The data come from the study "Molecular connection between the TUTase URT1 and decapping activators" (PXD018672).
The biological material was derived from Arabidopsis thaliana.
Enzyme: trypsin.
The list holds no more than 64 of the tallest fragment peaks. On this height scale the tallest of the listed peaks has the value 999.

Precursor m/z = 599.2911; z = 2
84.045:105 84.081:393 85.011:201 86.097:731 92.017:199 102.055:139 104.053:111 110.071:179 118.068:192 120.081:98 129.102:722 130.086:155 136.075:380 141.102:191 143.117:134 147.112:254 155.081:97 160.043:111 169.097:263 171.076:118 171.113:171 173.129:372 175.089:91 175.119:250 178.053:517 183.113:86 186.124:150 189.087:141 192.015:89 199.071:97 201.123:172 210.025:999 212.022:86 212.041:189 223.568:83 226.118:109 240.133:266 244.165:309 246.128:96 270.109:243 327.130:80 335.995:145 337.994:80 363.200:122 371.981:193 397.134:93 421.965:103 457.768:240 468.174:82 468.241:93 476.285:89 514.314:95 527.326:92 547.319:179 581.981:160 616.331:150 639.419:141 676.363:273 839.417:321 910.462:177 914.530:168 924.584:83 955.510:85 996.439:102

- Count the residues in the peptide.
  11 residues.

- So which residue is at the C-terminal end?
  R (arginine).

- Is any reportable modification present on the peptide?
  No reportable modification.

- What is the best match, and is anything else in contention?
  #1 ASEAYEALSTR 99%

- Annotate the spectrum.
  y1 at 175.119, y3 at 363.200, y4 at 476.285, y5 at 547.319, y6 at 676.363, y7 at 839.417, y8 at 910.462, b3-H2O at 270.109, imm E-H2O at 84.045, imm L/I at 86.097, imm E at 102.055, imm Y at 136.075

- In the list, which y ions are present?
  y1, y3, y4, y5, y6, y7 and y8.

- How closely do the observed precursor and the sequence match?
  A theoretical m/z of 599.2909 puts the error at +0.3 ppm.